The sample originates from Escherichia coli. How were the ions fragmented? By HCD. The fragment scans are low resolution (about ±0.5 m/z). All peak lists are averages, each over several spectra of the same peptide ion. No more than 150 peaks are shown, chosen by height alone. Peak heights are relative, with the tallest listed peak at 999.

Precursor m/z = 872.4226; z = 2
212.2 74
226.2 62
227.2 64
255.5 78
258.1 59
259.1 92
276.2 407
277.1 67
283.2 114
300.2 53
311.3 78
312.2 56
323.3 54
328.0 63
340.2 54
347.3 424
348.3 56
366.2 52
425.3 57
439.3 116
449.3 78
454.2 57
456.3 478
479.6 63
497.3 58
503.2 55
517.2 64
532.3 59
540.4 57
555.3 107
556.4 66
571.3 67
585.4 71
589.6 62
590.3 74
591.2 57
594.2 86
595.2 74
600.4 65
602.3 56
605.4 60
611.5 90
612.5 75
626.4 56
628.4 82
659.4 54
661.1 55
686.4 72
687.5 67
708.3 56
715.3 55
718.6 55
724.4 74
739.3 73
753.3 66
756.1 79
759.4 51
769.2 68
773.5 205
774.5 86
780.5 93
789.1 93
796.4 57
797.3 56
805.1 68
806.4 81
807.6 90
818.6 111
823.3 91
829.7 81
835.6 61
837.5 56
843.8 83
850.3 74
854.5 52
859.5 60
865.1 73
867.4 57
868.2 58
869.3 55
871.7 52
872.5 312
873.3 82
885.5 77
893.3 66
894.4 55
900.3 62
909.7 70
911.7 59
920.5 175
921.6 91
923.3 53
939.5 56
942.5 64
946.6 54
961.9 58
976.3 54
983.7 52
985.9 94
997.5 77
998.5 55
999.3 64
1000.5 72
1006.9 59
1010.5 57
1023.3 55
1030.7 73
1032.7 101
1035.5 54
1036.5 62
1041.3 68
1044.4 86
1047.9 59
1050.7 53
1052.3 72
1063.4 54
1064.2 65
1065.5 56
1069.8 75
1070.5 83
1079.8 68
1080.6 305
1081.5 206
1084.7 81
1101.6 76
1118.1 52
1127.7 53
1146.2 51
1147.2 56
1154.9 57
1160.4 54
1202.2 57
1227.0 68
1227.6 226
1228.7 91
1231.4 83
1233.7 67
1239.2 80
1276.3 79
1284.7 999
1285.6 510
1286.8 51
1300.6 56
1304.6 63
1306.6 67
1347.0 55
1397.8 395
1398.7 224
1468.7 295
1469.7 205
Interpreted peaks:
456.3 y4
555.3 y5
686.4 y6
773.5 y7
920.5 y8
1080.6 y9
1227.6 y10
1284.7 y11
1397.8 y12
1468.7 y13
276.2 b2
347.3 b3
439.3 y4-NH3
258.1 b2-H2O
259.1 b2-NH3
806.4 b7-H2O
774.5 y7 isotope
921.6 y8 isotope
1081.5 y9 isotope
1228.7 y10 isotope
1285.6 y11 isotope
1398.7 y12 isotope
1469.7 y13 isotope
Putative peptide: M[Oxidation]QALGFC[Carbamidomethyl]FSMVPAIR, high, 99%
Monoisotopic mass: 1742.8306 Da
Matched intensity: 40%
Backbone bonds with an ion: 10 of 14
Source protein: PTS system mannose-specific EIID component (manZ, P69805)
Protein positions: 37-51
Protein's organism: Escherichia coli